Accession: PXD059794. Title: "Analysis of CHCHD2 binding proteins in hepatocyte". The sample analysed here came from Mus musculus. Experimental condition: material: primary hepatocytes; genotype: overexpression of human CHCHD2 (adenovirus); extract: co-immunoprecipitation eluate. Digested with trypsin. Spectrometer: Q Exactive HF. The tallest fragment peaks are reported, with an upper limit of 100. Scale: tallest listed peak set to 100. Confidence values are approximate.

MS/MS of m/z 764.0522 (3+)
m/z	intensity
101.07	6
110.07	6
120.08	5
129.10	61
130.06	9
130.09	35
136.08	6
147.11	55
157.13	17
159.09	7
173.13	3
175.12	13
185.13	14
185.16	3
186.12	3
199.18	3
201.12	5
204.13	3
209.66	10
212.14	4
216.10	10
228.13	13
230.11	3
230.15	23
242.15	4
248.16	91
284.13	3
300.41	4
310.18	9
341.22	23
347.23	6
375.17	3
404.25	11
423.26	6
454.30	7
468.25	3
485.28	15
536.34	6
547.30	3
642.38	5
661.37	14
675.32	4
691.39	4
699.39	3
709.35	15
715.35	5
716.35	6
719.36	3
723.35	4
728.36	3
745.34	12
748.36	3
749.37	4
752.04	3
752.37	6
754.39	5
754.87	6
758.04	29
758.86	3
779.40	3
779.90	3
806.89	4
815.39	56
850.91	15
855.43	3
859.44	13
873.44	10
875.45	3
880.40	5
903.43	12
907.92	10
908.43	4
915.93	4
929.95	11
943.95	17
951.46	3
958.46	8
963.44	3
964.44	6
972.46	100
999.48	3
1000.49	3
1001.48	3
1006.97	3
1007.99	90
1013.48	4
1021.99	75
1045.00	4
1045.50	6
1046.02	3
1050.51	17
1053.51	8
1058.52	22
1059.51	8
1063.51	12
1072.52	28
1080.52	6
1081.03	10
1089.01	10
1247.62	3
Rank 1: IASGRPYNPSMSRPDAWGVTK - 99%
Calculated mass: 2289.1324 Da; Precursor error: +1.0 ppm; Intensity explained: 65%; Species: Mus musculus; Residues the ladder does not order: I1-A2, S3-R5, P6-N8, P9-S10, M11-R13, P14-D15
Matched peaks:
- 129.10: y1-H2O+
- 130.09: y1-NH3+
- 136.08: imm(Y)
- 147.11: y1+
- 157.13: a2+
- 159.09: imm(W)
- 173.13: int. VT-CO
- 185.13: b2+
- 201.12: int. VT
- 216.10: int. ASG
- 230.15: y2-H2O+
- 248.16: y2+
- 347.23: y3+
- 375.17: int. PYN
- 404.25: y4+
- 468.25: b5-NH3+
- 485.28: b5+
- 661.37: y6+
- 709.35: b13++
- 716.35: y13++
- 749.37: b14-NH3++
- 758.04: precursor-H2O+++
- 806.89: b15-NH3++
- 815.39: b15++
- 850.91: b16++
- 855.43: y8-H2O+
- 859.44: b8+
- 873.44: y8+
- 903.43: y16++
- 943.95: b17++
- 972.46: b18++
- 1001.48: y18-NH3++
- 1013.48: b19-NH3++
- 1021.99: b19++
- 1045.00: y19-NH3++
- 1045.50: y19-NH3++ isotope
- 1053.51: y19++
- 1063.51: b20-H2O++
- 1072.52: b20++
- 1080.52: y20-NH3++
- 1081.03: y20-NH3++ isotope
- 1247.62: y11+